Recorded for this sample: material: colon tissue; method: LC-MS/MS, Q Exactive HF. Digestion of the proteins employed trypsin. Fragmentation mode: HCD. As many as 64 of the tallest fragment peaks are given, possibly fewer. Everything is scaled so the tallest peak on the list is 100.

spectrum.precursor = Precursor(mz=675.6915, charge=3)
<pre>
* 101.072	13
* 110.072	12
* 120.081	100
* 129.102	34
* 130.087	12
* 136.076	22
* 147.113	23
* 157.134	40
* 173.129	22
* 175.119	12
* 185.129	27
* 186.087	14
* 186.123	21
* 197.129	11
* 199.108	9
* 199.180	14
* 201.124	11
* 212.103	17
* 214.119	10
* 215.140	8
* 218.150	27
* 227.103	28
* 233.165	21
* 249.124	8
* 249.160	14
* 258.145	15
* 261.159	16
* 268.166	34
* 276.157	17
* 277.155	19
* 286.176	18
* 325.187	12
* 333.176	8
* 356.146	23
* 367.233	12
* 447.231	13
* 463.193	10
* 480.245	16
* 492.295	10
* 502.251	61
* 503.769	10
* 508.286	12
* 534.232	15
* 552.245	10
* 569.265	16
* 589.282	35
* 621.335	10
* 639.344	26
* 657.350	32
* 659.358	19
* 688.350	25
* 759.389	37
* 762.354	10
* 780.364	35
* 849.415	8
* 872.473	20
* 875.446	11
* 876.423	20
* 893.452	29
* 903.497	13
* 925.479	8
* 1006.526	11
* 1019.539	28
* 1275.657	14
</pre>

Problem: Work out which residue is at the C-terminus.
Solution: Lysine [K].

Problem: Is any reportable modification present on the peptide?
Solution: No modification to report.

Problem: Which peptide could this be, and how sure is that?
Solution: QPGNTAPNLIFLAVSPEEK
Certainty: 99%

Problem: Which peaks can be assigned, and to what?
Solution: 101.072 is a1, 120.081 is immonium F, 129.102 is y1-H2O, 130.087 is y1-NH3, 147.113 is y1, 157.134 is int(LA-CO), 185.129 is int(LA), 199.108 is int(PE-CO), 212.103 is int(PN), 227.103 is int(PE), 233.165 is int(IF-CO), 258.145 is y2-H2O, 261.159 is int(IF), 276.157 is y2, 325.187 is int(PNL), 356.146 is int(PEE), 502.251 is y4, 552.245 is b6-NH3, 569.265 is b6, 589.282 is y5, 688.350 is y6, 759.389 is y7, 762.354 is b8-H2O, 780.364 is b8, 872.473 is y8, 875.446 is b9-H2O, 876.423 is b9-NH3, 893.452 is b9, 1006.526 is b10, 1019.539 is y9

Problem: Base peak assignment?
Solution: m/z 120.081 = immonium F; the immonium ion of phenylalanine.

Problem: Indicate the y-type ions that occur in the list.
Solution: y1, y2, y4, y5, y6, y7, y8 and y9.